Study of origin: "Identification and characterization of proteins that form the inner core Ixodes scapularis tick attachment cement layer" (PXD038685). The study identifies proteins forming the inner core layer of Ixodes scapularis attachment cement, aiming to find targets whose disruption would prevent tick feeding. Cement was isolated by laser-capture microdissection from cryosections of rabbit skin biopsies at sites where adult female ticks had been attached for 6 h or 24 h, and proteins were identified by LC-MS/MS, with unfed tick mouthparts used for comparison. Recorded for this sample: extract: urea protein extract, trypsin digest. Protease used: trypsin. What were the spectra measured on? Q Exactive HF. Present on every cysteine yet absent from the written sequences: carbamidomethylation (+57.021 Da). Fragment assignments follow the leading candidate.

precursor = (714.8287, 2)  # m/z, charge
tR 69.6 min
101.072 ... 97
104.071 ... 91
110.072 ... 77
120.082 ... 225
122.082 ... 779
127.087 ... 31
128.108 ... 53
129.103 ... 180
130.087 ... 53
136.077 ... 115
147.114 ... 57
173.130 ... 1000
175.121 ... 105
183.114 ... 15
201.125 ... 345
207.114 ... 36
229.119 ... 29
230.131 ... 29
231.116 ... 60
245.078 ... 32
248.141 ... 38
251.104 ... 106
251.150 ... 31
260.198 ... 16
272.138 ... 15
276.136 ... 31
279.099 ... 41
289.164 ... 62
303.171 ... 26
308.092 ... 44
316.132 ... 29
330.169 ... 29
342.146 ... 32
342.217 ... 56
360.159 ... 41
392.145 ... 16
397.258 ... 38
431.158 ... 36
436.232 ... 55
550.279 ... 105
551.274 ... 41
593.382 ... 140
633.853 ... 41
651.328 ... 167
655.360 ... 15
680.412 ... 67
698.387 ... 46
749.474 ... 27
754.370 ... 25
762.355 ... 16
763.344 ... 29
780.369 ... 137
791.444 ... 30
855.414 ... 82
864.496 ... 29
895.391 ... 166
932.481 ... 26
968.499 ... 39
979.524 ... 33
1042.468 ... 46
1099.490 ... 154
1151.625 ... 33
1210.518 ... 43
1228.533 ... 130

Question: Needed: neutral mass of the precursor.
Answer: Applying (m/z − 1.00728) × 2 yields 1427.643 Da.

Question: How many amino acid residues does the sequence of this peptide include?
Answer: 12 residues long.

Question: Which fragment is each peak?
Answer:
120.08 immonium F
173.13 a2
175.12 y1
183.11 b2-18
201.13 b2
229.12 int. VE
245.08 int. DE
272.14 y2-17
289.16 y2
330.17 b3
436.23 y3
550.28 y4
651.33 y5
762.36 y6-18
763.34 y6-17
780.37 y6
895.39 y7
1042.47 y8
1099.49 y9
1210.52 y10-18
1228.53 y10

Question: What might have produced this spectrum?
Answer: TVEGFDETNFNR
Confidence in the match: firm

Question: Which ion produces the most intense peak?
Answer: m/z 173.130 is assigned as a2, that is, the first 2 residues (TV), charge 1+, minus CO.

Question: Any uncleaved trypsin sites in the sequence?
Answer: The peptide contains none.

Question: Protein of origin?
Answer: Secreted salivary gland peptide, putative (IscW_ISCW021559, B7Q6J8, Ixodes scapularis), residues 173 to 184.

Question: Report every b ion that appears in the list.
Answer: b2 and b3.